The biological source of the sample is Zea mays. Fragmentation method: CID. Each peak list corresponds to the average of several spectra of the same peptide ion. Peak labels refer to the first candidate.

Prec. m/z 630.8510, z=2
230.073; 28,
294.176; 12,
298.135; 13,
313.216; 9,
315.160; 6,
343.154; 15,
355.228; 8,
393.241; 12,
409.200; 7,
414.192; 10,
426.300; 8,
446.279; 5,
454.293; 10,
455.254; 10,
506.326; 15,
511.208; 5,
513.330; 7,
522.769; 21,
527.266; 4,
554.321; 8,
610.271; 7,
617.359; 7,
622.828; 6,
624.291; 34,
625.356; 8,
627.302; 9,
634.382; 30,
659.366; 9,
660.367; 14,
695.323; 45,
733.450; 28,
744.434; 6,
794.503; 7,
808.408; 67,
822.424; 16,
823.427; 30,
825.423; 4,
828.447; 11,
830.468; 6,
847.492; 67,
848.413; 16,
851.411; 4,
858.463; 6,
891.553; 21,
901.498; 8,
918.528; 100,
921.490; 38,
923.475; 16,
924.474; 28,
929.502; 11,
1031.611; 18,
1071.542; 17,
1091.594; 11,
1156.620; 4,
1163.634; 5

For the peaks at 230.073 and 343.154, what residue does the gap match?
The separation is 113.081, consistent with leucine or isoleucine (L/I) at residue mass 113.084.

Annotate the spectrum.
294.176 y2; 393.241 y3; 506.326 y4; 634.382 y5; 733.450 y6; 847.492 y7; 918.528 y8; 1031.611 y9; 230.073 b2; 343.154 b3; 414.192 b4; 627.302 b6; 617.359 y5-NH3; 830.468 y7-NH3; 901.498 y8-NH3; 511.208 b5-NH3; 610.271 b6-NH3; 851.411 b8-NH3; 315.160 a3; 455.254 internal NVQI

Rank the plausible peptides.
1. DNIANVQIVFK (confidence 0.99)

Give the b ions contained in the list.
b2, b3, b4 and b6.

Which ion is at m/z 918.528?
The ion y8 gives the peak at m/z 918.528; it corresponds to the last 8 residues (ANVQIVFK), charge 1+.